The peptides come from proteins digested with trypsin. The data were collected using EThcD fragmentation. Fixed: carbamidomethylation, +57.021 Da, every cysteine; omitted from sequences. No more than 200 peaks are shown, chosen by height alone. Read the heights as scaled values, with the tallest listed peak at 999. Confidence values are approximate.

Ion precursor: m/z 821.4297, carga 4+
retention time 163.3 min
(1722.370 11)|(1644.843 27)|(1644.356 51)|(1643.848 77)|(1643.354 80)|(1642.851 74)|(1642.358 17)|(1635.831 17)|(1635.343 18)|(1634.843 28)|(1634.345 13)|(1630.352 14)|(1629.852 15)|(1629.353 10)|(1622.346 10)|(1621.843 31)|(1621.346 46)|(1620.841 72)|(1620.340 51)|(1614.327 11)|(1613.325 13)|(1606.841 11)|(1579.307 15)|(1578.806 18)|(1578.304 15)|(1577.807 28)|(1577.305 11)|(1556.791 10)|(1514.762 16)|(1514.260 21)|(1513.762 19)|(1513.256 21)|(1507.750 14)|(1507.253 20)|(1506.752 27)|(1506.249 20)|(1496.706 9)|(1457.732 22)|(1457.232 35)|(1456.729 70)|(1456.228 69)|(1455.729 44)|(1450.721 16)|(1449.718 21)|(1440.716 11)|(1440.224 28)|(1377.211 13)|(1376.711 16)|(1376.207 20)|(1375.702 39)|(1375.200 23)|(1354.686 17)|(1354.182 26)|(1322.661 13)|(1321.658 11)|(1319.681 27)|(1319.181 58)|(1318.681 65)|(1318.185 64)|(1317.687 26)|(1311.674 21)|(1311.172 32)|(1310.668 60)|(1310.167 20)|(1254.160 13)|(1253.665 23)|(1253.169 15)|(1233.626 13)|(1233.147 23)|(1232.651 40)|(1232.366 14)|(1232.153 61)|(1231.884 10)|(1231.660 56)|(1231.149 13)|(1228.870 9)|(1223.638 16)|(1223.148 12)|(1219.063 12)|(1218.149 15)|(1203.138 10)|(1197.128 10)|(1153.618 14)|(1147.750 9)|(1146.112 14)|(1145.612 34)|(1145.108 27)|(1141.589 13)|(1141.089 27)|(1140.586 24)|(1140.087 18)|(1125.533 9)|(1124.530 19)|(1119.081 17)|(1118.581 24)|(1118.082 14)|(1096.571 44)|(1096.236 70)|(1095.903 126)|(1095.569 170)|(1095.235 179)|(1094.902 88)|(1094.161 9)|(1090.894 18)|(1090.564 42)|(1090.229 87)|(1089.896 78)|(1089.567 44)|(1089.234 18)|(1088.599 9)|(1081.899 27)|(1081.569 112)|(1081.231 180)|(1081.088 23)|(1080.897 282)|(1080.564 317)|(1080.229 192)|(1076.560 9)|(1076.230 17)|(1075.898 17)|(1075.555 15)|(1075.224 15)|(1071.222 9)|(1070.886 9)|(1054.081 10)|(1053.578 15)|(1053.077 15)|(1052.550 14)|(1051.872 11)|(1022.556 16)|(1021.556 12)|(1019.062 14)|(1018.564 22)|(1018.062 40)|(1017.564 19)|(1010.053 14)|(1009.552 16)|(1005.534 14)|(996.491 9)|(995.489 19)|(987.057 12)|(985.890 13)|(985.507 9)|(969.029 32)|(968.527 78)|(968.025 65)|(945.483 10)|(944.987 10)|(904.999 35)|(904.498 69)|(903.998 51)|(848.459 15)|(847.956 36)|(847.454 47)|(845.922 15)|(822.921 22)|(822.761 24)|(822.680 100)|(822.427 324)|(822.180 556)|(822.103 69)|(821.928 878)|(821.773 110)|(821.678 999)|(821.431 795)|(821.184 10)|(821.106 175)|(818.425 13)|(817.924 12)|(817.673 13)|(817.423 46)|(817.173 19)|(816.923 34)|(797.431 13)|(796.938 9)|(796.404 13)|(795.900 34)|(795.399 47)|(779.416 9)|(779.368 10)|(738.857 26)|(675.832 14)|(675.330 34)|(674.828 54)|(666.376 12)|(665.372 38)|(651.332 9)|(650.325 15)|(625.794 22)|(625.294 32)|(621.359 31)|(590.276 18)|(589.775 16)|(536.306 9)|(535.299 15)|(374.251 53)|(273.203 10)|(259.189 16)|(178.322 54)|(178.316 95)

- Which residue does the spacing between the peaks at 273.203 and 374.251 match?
  The gap is 101.048, which matches threonine (T), residue mass 101.048.

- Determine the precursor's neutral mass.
  3281.690 Da [(m/z − 1.00728) × 4].

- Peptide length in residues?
  29 amino acid residues.

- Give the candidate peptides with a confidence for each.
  {"RVTGFSNSEEAAVQLTEVVPFLIEDEFKK": "very strong"}

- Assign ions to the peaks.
  259.19,z2
273.20,c2
374.25,c3
535.30,z4
536.31,z4+H
589.78,b11^2
590.28,b11^2 isotope
625.29,b12^2
625.79,b12^2 isotope
650.33,z5
651.33,z5+H
665.37,c6
666.38,c6 isotope
674.83,b13^2
675.33,b13^2 isotope
675.83,b13^2 2nd isotope
738.86,b14^2
779.37,z6
779.42,c7
796.94,y13^2
816.92,precursor-H2O^4
817.17,precursor-NH3^4
817.42,precursor-NH3^4 isotope
817.67,precursor-NH3^4 2nd isotope
817.92,precursor-NH3^4 3rd isotope
821.43,precursor^4
821.68,precursor^4 isotope
821.93,precursor^4 2nd isotope
822.18,precursor^4 3rd isotope
845.92,b16^2
847.45,y14^2
847.96,y14^2 isotope
848.46,y14^2 2nd isotope
904.00,y15^2
904.50,y15^2 isotope
905.00,y15^2 2nd isotope
968.03,y16^2
968.53,y16^2 isotope
969.03,y16^2 2nd isotope
995.49,c9
996.49,c9 isotope
1005.53,z8
1009.55,z17^2
1010.05,z17^2 isotope
1017.56,y17^2
1018.06,y17^2 isotope
1018.56,y17^2 2nd isotope
1019.06,y17^2 3rd isotope
1021.56,y8
1051.87,c28^3
1053.08,y18^2
1053.58,y18^2 isotope
1054.08,y18^2 2nd isotope
1094.90,precursor^3
1095.24,precursor^3 isotope
1095.57,precursor^3 2nd isotope
1095.90,precursor^3 3rd isotope
1124.53,c10
1125.53,c10 isotope
1140.09,c21^2
1140.59,c21^2 isotope
1141.09,c21^2 2nd isotope
1141.59,c21^2 3rd isotope
1145.11,z20^2
1145.61,z20^2 isotope
1146.11,z20^2 2nd isotope
1153.62,z9+H
1253.17,c23^2
1253.67,c23^2 isotope
1254.16,c23^2 2nd isotope
1310.17,z23^2
1310.67,z23^2 isotope
1311.17,z23^2 2nd isotope
1311.67,z23^2 3rd isotope
1317.69,c24^2
1318.19,y23^2
1318.68,y23^2 isotope
1319.18,y23^2 2nd isotope
1319.68,y23^2 3rd isotope
1375.20,c25^2
1375.70,c25^2 isotope
1376.21,c25^2 2nd isotope
1376.71,c25^2 3rd isotope
1455.73,z26^2
1456.23,z26^2 isotope
1456.73,z26^2 2nd isotope
1457.23,z26^2 3rd isotope
1506.25,z27^2
1506.75,z27^2 isotope
1507.25,z27^2 2nd isotope
1507.75,z27^2 3rd isotope
1513.26,c27^2
1513.76,c27^2 isotope
1514.26,c27^2 2nd isotope
1514.76,c27^2 3rd isotope
1577.31,c28^2
1577.81,c28^2 isotope
1578.30,c28^2 2nd isotope
1578.81,c28^2 3rd isotope

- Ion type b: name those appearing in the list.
  b11, b12, b13, b14 and b16.

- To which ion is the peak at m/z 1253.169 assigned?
  m/z 1253.169 corresponds to c23^2, i.e. the first 23 residues (RVTGFSNSEEAAVQLTEVVPFLI), charge 2+.